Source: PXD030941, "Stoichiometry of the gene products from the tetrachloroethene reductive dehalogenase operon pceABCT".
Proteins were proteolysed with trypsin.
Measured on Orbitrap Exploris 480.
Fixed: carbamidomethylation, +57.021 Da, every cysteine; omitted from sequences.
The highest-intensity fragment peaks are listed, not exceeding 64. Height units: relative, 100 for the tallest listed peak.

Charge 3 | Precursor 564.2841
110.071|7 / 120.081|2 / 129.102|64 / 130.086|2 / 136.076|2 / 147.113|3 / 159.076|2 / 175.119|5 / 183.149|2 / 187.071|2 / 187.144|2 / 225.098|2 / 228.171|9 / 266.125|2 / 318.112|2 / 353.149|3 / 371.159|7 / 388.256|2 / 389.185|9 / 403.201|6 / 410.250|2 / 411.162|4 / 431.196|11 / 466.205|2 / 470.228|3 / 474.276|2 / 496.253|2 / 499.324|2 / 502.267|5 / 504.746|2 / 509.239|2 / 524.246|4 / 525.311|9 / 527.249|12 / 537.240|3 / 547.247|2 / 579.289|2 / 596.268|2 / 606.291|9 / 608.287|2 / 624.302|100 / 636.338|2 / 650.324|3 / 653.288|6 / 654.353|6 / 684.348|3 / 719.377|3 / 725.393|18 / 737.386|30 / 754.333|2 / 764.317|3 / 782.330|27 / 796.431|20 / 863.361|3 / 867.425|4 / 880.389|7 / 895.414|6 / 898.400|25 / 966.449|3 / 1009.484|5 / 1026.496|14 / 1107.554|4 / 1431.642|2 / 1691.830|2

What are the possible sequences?
GESHIEEIAAEHQLK
Confidence in the match: high
Lower-ranked matches: none found

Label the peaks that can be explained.
- 110.071: imm(H)
- 129.102: y1-H2O
- 130.086: y1-NH3
- 147.113: y1
- 159.076: a2
- 187.071: b2
- 388.256: y3
- 411.162: b4
- 466.205: internal AEHQ
- 496.253: a5
- 509.239: internal HIEE
- 524.246: b5
- 525.311: y4
- 653.288: b6
- 654.353: y5
- 725.393: y6
- 754.333: a7
- 764.317: b7-H2O
- 782.330: b7
- 796.431: y7
- 867.425: a8
- 895.414: b8
- 966.449: b9
- 1431.642: b13